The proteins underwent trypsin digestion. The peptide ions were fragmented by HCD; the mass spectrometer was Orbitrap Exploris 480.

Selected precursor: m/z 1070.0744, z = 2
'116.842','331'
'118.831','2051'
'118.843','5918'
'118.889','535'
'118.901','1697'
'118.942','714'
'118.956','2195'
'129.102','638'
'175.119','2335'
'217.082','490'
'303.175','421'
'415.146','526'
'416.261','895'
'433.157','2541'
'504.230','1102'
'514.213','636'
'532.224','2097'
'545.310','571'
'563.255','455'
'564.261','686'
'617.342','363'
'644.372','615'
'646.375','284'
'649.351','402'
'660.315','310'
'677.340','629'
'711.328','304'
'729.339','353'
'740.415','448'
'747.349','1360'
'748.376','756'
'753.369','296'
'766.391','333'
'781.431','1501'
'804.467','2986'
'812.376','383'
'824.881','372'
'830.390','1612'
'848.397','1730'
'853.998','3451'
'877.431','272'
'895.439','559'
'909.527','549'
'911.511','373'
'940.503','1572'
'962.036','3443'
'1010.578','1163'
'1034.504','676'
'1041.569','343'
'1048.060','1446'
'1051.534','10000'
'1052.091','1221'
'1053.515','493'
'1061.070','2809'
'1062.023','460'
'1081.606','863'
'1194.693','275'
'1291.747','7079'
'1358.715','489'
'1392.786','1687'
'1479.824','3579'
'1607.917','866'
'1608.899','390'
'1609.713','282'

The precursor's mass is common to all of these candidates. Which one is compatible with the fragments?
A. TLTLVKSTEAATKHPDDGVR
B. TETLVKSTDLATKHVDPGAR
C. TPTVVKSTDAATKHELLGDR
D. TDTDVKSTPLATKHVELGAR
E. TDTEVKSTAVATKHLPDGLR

TDTDVKSTPLATKHVELGAR, listed as D. Matched b and y ions per candidate: 1 for A, 2 for B, 1 for C, 26 for D and 4 for E.

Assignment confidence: 99%
Annotated peaks: y1+ (175.119); y3+ (303.175); y4+ (416.261); y6+ (644.372); y7+ (781.431); y8+ (909.527); y9+ (1010.578); y10+ (1081.606); y11+ (1194.693); y12+ (1291.747); y12++ (646.375); y13+ (1392.786); y14+ (1479.824); y14++ (740.415); y15+ (1607.917); y15++ (804.467); y16++ (853.998); y17++ (911.511); y18++ (962.036); b2+ (217.082); b4+ (433.157); b5+ (532.224); b6+ (660.315); b7+ (747.349); b8+ (848.397); b13+ (1358.715); b4-H2O+ (415.146); b5-H2O+ (514.213); b7-H2O+ (729.339); b8-H2O+ (830.390); a5+ (504.230); precursor-H2O++ (1061.070)